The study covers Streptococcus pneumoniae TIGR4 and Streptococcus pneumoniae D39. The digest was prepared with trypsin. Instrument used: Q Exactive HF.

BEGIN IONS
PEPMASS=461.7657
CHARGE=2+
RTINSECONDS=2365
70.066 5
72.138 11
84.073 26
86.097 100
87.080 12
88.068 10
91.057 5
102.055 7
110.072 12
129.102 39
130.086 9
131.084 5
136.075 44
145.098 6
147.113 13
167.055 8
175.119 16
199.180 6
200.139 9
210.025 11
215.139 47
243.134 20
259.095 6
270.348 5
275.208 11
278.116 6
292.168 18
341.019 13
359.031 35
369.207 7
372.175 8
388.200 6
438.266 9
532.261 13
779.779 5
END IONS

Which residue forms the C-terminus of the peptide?
Lysine (K)

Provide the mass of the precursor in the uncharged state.
921.517 Da. Working: subtract the proton mass 1.00728 from the m/z, then multiply by 2.

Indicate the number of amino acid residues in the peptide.
Residues: 7.

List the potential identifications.
LEEIYKK (95%)

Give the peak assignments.
147.113 -> y(1), 275.208 -> y(2), 438.266 -> y(3), 243.134 -> b(2), 372.175 -> b(3), 129.102 -> y(1)-H2O, 130.086 -> y(1)-NH3, 215.139 -> a(2), 259.095 -> int. EE, 292.168 -> int. YK, 86.097 -> imm(L/I), 102.055 -> imm(E), 136.075 -> imm(Y)

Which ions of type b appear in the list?
b2 and b3.

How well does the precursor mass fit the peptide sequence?
The theoretical value, m/z 461.7658, yields a relative error of -0.3 ppm.

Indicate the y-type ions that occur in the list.
y1, y2 and y3.

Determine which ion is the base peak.
The ion imm(L/I) accounts for m/z 86.097: the immonium ion of leucine or isoleucine.